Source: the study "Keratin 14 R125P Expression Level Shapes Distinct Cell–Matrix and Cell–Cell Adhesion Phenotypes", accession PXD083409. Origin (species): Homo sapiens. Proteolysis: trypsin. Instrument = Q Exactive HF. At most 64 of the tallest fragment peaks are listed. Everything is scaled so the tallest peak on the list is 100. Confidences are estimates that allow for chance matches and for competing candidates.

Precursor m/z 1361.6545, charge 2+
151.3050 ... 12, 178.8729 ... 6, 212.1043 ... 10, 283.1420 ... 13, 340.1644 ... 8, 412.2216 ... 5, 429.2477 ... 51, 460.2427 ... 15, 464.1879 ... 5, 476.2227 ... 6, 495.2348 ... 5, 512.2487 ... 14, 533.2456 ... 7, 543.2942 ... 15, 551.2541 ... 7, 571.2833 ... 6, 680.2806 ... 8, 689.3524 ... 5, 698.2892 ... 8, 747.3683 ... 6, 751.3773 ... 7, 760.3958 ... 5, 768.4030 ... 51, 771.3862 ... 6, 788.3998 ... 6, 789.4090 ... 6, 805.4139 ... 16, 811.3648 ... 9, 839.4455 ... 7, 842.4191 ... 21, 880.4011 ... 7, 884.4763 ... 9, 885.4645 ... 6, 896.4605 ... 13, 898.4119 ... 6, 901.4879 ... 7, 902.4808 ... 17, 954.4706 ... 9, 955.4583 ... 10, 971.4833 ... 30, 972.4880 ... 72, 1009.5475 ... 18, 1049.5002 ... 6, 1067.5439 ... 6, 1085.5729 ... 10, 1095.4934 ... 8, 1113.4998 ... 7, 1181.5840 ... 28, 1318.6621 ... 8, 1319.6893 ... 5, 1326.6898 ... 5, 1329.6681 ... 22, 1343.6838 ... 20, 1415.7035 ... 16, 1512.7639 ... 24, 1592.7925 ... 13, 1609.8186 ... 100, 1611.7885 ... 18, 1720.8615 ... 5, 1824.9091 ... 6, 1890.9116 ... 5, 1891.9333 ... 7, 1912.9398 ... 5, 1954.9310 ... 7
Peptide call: SFTSQM[+15.9949]LSSQPPPHGDLGAPQNPNAK
Assignment confidence: high
Alternative assignments: none in contention
Elemental formula: C116H180N34O40S; Monoisotopic mass: 2721.2817 Da; Intensity explained: 58%; Bonds covered: 15 of 25; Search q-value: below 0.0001; Species: Homo sapiens
Peak annotations: y4 (429.2477), y5 (543.2942), y7 (768.4030), y8 (839.4455), y9 (896.4605), y10 (1009.5475), y12 (1181.5840), y13 (1318.6621), y14 (1415.7035), y15 (1512.7639), y16 (1609.8186), y16^2 (805.4139), y18 (1824.9091), b5 (551.2541), b6 (698.2892), b7 (811.3648), b8 (898.4119), b10 (1113.4998), b19 (1954.9310), y4-NH3 (412.2216), y7-NH3 (751.3773), y16-NH3 (1592.7925), y17-NH3 (1720.8615), b5-H2O (533.2456), b6-H2O (680.2806), b7-CH4SO (747.3683), b8-H2O (880.4011), b10-CH4SO (1049.5002), b10-H2O (1095.4934), b19-CH4SO (1890.9116), internal NP (212.1043), internal PNA (283.1420), internal PQN (340.1644), internal SQM[+15.9949]L (476.2227)